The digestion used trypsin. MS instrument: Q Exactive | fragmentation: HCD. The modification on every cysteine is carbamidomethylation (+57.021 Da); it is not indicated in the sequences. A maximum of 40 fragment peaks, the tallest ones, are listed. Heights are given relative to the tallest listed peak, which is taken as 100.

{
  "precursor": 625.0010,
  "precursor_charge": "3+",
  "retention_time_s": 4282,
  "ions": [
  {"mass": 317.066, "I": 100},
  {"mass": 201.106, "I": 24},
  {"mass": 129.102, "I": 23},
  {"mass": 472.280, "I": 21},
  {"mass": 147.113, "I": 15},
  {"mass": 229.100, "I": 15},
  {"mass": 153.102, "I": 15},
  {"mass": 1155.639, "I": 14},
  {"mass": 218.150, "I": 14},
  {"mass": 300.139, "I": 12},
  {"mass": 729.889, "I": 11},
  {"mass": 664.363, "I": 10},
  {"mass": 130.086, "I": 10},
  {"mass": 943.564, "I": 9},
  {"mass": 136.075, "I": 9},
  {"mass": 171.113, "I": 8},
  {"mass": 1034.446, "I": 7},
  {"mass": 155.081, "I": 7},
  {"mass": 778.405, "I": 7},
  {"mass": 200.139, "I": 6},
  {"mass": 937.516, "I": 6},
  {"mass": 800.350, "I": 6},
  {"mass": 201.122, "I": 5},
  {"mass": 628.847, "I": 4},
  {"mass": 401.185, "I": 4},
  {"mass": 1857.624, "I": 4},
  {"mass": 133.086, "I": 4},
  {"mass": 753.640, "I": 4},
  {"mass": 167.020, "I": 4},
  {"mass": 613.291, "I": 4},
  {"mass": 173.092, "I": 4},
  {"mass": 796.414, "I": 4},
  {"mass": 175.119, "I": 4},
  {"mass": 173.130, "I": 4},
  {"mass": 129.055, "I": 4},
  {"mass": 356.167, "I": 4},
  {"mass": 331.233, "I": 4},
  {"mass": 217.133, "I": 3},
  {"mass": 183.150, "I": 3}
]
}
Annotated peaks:
- 129.102: y1-H2O
- 130.086: y1-NH3
- 147.113: y1
- 153.102: b2-H2O
- 171.113: b2
- 200.139: y2-H2O
- 201.122: y2-NH3
- 218.150: y2
- 300.139: internal-PMA
- 331.233: y3
- 401.185: internal-PMAT
- 472.280: y8 2+
- 628.847: y11 2+
- 664.363: y12 2+
- 729.889: y13 2+
- 778.405: y14 2+
- 943.564: y8
- 1155.639: y10
Shortlist:
- LGFPMATPDLRDEVLAK - 99%
Mods: none
Elemental formula: C84H137N21O25S
Precursor error: -0.2 ppm
Matched intensity: 46%
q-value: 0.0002
Measured neutral mass: 1871.981 Da
Order not shown by the fragments: L1-G2, P8-D9, L10-V14